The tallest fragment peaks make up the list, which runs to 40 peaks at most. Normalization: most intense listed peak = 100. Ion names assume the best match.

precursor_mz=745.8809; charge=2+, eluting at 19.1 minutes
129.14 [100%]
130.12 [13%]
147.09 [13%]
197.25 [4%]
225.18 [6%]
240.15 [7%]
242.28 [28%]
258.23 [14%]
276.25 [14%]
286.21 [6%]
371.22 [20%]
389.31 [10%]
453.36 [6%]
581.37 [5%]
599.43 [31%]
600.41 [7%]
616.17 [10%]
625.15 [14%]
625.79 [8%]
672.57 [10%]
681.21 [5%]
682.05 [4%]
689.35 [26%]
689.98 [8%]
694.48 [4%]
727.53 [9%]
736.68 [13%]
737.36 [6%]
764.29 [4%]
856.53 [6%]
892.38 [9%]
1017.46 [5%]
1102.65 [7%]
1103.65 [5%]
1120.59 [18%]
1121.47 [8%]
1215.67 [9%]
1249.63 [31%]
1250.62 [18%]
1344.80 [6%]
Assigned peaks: y(1)-H2O = 129.14, y(1) = 147.09, b(2)-H2O = 240.15, b(2) = 258.23, b(3) = 371.22, y(3) = 389.31, b(10)++ = 616.17, parent-H2O++ = 736.68, y(9) = 1120.59, y(9) 13C = 1121.47, y(10)-H2O = 1215.67
Call: QEIMTLKEEQNK, probability 85%; else LKDGEETTVEEIK, probability 10%
The evidence is split between these peptides.
Error: +1.7 ppm | Share of listed intensity explained: 42% | Cleavages seen: 5 of 11 | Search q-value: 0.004 | Order taken from the database: Q1-E2, M4-E9

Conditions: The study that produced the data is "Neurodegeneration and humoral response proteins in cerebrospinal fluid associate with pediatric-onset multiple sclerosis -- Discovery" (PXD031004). The specimen is from Homo sapiens. The sample: material: cerebrospinal fluid; time: first demyelinating attack. Digestion of the proteins employed trypsin. Instrument | Orbitrap Fusion. MS2 resolution: low (0.5 m/z tolerance).